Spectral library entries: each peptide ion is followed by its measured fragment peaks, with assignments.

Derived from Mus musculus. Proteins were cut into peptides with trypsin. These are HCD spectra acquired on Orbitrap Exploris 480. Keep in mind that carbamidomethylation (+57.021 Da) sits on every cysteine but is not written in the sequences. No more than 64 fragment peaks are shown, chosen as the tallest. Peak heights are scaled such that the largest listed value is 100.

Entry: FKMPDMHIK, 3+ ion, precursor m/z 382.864
110.071 18 imm. H
120.081 100 imm. F
129.102 53 y1-H2O
130.086 37 y1-NH3
136.075 6
139.050 2
143.117 4
147.113 70 y1
155.081 2
175.119 2
181.060 12
185.165 2
187.144 3
199.071 10
199.180 12
217.082 3
223.155 2 internal-HI-CO
227.066 7
227.174 4
227.789 3
233.165 8
235.107 4
242.185 6 y2-H2O
245.074 4
251.150 2 internal-HI
260.196 47 y2
260.678 4
261.159 10
263.103 4
264.652 2 y4²⁺
269.106 2 internal-MH
276.171 2 b2
294.180 4
296.152 4
324.145 10
328.127 4
334.156 2
346.137 4
370.692 6 y6²⁺
373.280 23
374.133 7
376.188 5
392.143 3
397.256 3 y3
402.166 2
407.211 2 b3
436.208 2 y7²⁺
441.205 4
453.199 5
457.207 3
459.221 3
466.213 4
471.210 3
481.184 5 internal-PDMH
506.330 2
520.348 12
522.755 2
528.297 3 y4
594.273 2 internal-PDMHI
600.381 2
635.377 8
643.319 2 y5
709.364 2
740.376 7 y6
Confidence: 99%

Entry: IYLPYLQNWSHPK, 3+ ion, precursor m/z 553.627
110.071 7 imm. H
120.081 100
129.102 10 y1-H2O
130.065 2
130.086 5 y1-NH3
136.076 74 imm. Y
143.117 2
147.113 11 y1
159.091 3 imm. W
175.119 5
183.148 3
189.086 3
197.128 2
199.180 2
201.123 2
211.143 2
215.139 3
217.082 5
219.113 3
233.128 5
242.186 2
243.134 2
244.165 7 y2
246.155 2
249.159 10 a2
260.197 11
261.122 5
261.157 2
267.116 10
277.154 6 b2
283.144 57
293.113 11
295.110 13
311.138 11
373.282 8
374.207 3 internal-YLP
383.191 3
406.196 9
424.153 30
458.175 3
484.309 2
488.279 2
502.327 6
509.240 5
537.236 12
549.310 2
587.211 5
635.324 4 y10²⁺
650.317 2
662.395 2
665.387 17
700.300 2
704.351 2
716.361 3
768.381 3 y6
777.425 5
796.426 45
879.419 2 y7-NH3
890.500 2
896.433 2 y7
959.489 16
1009.514 4 y8
1172.567 2 y9
1269.621 2 y10
Confidence: 99%

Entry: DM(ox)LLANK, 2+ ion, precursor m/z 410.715
110.071 44
116.017 7
119.049 7
120.081 19
129.102 100 y1-H2O
130.086 37 y1-NH3
133.043 15
136.075 55
143.118 20
147.113 47 y1
154.050 10
157.134 9
169.134 7
171.076 34
171.113 9
173.129 8
175.119 35
176.037 8
181.061 14
182.045 94
185.129 10
197.129 15
199.071 39 b2-CH4SO
199.108 7
199.181 17
209.093 9
215.138 13
221.059 7
226.118 29
227.175 20
227.798 6
233.131 8
235.109 11
240.099 8
243.145 7 y2-H2O
244.129 18 y2-NH3
246.043 20
252.109 9
261.156 49 y2
263.069 70 b2
266.124 6
284.162 9
297.156 12
298.212 8 internal-LLA
312.157 10 b3-CH4SO
318.122 6
332.192 57 y3
335.149 7
354.166 8
361.197 23
365.189 6
369.708 12
376.153 20 b3
378.716 18 precursor-CH4SO²⁺
436.229 13
445.277 55 y4
496.275 7 b5-CH4SO
515.293 15
521.247 18
558.361 45 y5
642.352 11
704.389 7
706.345 9
707.324 11
Confidence: 99%

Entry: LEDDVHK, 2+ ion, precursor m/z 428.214
110.071 100 imm. H
112.087 7
116.070 6
120.080 7
129.102 68 y1-H2O
130.086 19 y1-NH3
131.118 9
145.097 7
147.113 31 y1
155.081 7
156.077 16
158.093 8
169.096 9
173.092 9
175.119 41
197.128 6
201.122 5
215.139 61 a2
216.138 6
234.143 6
237.135 16 internal-VH
240.134 5
242.149 6
243.133 15 b2
244.165 12
255.144 13
266.161 28 y2-H2O
272.171 15
284.171 50 y2
299.661 7
300.155 13
322.187 8
331.197 19
360.102 5 internal-EDD
362.667 7 y6-H2O²⁺
363.679 11
372.174 5
383.241 18 y3
419.181 6
437.210 6
439.189 6
467.187 17 internal-DDVH
485.198 5
487.262 13
498.270 9 y4
530.269 7
568.236 8
569.283 7
595.277 6 y5-H2O
596.227 18
597.244 29
598.311 5
613.293 50 y5
614.286 10
616.305 36
640.308 5
646.291 5
685.346 6
708.277 5
724.324 22 y6-H2O
726.284 31
727.332 26
742.337 53 y6
744.363 20
Confidence: 95%